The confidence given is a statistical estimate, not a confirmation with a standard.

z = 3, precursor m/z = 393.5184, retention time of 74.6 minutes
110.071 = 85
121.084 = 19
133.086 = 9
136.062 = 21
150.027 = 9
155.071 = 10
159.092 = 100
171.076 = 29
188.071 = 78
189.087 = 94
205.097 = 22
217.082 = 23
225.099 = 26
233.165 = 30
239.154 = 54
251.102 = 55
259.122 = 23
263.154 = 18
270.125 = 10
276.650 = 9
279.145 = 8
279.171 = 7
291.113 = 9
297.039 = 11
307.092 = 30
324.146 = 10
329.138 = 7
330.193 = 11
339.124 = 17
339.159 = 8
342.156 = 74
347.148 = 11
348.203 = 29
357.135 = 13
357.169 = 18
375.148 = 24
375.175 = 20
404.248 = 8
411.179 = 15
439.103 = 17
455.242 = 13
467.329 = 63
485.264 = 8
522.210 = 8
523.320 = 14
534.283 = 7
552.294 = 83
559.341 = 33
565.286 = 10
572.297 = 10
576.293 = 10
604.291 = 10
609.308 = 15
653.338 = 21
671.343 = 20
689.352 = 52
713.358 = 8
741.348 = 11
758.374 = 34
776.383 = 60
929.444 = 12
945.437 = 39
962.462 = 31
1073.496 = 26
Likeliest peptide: SEWSHPIHW
P(correct): 0.99
Mods: none | Molecular formula: C56H71N15O14 | Calculated mass: 1177.5305 Da | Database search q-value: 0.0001 | Organism: Homo sapiens | Residues whose order the peaks leave open: S1-E2
Peaks accounted for: 205.097 -> y1+, 342.156 -> y2+, 455.242 -> y3+, 552.294 -> y4+, 276.650 -> y4++, 689.352 -> y5+, 776.383 -> y6+, 962.462 -> y7+, 217.082 -> b2+, 324.146 -> y2-H2O+, 534.283 -> y4-H2O+, 758.374 -> y6-H2O+, 1073.496 -> y8-H2O+, 189.087 -> a2+, 225.099 -> int. SH, 348.203 -> int. HPI, 411.179 -> int. WSH, 485.264 -> int. HPIH, 110.071 -> imm H, 159.092 -> imm W

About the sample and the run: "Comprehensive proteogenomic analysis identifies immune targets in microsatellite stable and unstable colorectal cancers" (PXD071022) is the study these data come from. The specimen is from Homo sapiens. Frozen tumour tissue was homogenised and lysed in CHAPS. MHC I complexes were immunoprecipitated with W6/32, eluted with acid and peptides desalted on C18 stage tips. Runs used a nanoLC Aurora 25 cm C18 column with a 106 min gradient on an Orbitrap Ascend in DDA mode. The sample: material: primary tumor tissue (sigmoid colon); clinical group: colon adenocarcinoma; extract: HLA class I peptides (W6/32 immunoprecipitation). Keep in mind that nobody digested this sample with a protease before measuring it. Instrument for these spectra: Orbitrap Ascend.